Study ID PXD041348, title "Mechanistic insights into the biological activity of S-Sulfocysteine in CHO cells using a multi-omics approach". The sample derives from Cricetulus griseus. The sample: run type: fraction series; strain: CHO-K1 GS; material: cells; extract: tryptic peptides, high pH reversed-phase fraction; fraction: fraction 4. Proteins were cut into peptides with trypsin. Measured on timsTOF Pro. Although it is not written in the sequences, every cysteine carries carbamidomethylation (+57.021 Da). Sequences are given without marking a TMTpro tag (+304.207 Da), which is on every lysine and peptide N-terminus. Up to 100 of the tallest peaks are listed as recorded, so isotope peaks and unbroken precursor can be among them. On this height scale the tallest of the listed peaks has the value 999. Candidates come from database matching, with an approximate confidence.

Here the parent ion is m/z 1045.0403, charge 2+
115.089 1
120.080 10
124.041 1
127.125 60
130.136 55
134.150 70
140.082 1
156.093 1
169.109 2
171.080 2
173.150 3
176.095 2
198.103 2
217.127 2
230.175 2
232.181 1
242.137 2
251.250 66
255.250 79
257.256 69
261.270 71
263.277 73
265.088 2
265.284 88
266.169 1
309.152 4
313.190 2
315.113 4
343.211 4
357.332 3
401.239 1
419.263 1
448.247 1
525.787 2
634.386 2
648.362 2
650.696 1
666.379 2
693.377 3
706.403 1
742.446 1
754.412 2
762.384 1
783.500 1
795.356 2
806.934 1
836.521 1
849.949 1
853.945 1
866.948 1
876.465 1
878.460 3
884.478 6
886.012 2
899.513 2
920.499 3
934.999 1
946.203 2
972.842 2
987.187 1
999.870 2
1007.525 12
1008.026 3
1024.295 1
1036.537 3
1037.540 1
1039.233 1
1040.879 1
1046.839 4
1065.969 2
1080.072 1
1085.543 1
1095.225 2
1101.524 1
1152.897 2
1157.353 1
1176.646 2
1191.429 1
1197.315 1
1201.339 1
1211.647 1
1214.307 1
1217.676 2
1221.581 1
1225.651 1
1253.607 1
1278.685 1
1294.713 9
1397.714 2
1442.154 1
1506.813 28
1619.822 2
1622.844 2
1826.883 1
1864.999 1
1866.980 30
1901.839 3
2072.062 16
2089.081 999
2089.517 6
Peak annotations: 795.36 [y7] | 693.38 [b4] | 878.46 [b6 +GQ] | 1294.71 [b9 +IFR] | 1506.81 [b11 +PD] | 884.48 [b13++ +NF] | 1866.98 [b14 +V] | 1007.53 [b15++ +F] | 1036.54 [p-NH3++] | 2089.08 [p] | 120.08 [immonium F] | 127.13 [reporter ion] | 130.14 [reporter ion] | 134.15 [reporter ion] | 1008.03 [b15++ isotope]
Putative peptide: SGPFGQIFRPDNFVFG
Match confidence: low
Neutral mass: 2088.066 Da